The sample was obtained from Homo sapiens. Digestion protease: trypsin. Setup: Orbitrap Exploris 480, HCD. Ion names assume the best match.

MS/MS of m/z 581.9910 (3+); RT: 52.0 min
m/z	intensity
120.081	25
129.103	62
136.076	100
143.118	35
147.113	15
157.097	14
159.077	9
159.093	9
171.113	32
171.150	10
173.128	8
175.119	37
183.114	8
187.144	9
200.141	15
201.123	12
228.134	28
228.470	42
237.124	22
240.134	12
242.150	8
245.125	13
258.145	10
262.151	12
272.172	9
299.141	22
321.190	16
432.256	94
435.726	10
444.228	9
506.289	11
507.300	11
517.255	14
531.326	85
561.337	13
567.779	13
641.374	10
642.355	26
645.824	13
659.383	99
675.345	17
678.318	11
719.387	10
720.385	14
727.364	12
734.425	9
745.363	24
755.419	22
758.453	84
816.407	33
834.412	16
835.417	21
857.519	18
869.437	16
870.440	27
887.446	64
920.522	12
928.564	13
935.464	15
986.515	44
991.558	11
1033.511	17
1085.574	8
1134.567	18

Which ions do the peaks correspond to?
internal VG-28 (129.103) | internal AV-28 (143.118) | internal VG (157.097) | internal AV (171.113) | internal SL-28 (173.128) | y1 (175.119) | b2-17 (183.114) | b2 (200.141) | internal SL (201.123) | internal VQ (228.134) | internal KE-18 (240.134) | internal AAV (242.150) | y2-17 (245.125) | internal KE (258.145) | y2 (262.151) | y6-18^2 (321.190) | y4 (432.256) | b9^2 (444.228) | y5 (531.326) | y6-18 (641.374) | y6-17 (642.355) | y6 (659.383) | b7-18 (727.364) | b7 (745.363) | y7 (758.453) | b8 (816.407) | y8 (857.519) | b9-18 (869.437) | b9 (887.446) | y9 (928.564) | b10 (986.515) | b11 (1085.574)

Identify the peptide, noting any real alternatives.
1. AKESLDTAAVVQVGISR - 99%